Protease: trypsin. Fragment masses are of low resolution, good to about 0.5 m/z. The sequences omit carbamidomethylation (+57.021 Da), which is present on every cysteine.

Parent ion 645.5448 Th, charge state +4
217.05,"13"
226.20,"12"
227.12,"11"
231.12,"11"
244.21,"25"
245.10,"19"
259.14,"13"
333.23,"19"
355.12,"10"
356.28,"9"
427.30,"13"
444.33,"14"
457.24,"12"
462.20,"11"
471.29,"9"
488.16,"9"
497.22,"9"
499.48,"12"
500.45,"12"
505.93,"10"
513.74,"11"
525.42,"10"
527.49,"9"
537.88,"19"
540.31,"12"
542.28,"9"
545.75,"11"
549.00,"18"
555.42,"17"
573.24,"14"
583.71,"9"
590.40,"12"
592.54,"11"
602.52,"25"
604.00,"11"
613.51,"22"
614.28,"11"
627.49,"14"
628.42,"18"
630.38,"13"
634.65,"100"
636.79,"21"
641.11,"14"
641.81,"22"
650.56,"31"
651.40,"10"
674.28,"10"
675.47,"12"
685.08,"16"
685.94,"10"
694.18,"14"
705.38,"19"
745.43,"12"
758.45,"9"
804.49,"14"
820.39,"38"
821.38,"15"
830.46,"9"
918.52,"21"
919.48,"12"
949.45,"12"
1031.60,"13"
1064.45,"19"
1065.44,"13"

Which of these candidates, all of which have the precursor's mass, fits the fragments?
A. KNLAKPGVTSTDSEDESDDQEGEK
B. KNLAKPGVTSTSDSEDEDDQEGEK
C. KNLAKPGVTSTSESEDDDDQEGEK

B fits best.

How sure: almost certain, 99%
Peak labels:
  226.20 b2-NH3
  259.14 y2-NH3
  333.23 y3
  427.30 b4
  462.20 y4
  555.42 b5
  590.40 y5
  650.56 b13²⁺
  685.08 b14-H2O²⁺
  694.18 b14²⁺
  705.38 y6
  758.45 b15²⁺
  820.39 y7
  821.38 y7 iso1
  949.45 y8
  1064.45 y9
  1065.44 y9 iso1